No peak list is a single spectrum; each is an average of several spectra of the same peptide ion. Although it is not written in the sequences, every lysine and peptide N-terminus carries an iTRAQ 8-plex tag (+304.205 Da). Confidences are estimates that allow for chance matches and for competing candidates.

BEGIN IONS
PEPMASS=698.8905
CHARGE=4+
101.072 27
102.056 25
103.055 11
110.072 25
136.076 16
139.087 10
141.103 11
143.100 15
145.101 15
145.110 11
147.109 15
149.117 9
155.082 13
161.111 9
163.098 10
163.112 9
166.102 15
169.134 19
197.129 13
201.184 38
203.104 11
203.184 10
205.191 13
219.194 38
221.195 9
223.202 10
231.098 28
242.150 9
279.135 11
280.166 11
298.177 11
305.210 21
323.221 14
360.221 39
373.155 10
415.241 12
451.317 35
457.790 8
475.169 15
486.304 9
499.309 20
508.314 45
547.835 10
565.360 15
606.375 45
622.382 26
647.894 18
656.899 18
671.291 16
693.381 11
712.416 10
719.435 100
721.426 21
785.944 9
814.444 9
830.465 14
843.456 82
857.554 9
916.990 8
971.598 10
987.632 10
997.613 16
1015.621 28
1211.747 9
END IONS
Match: RVTPVGTPVTEEDFLQPGNK
Certainty: 99%
Other candidates: none
Mods: only the fixed ones
Theoretical neutral mass: 2791.5330 Da
Share of listed intensity explained: 68%
Bonds covered: 13 of 19
Organism: Escherichia coli
Stretches of unproven order: R1-V5, P8-V9, L15-Q16
Explained peaks: y1 (451.317); y2 (565.360); y3 (622.382); y4 (719.435); y4^2+ (360.221); b5 (857.554); b6^2+ (457.790); b7 (1015.621); b7^2+ (508.314); b9 (1211.747); b9^2+ (606.375); b10^2+ (656.899); b11^2+ (721.426); b12^2+ (785.944); b13^2+ (843.456); b14^2+ (916.990); y5-NH3 (830.465); b7-H2O (997.613); b7-H2O^2+ (499.309); b8-H2O^2+ (547.835); b10-H2O^2+ (647.894); b11-H2O^2+ (712.416); a7 (987.632); internal PG (155.082); internal PV-CO (169.134); internal PV (197.129); internal TE-CO (203.104); internal TE (231.098); internal LQ (242.150); internal VTP-H2O (280.166); internal VTP (298.177); internal TEED (475.169); internal PVTEED (671.291); Q immonium (101.072); E immonium (102.056); whole tag (305.210)

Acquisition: organism=Escherichia coli. Fragmentation by HCD.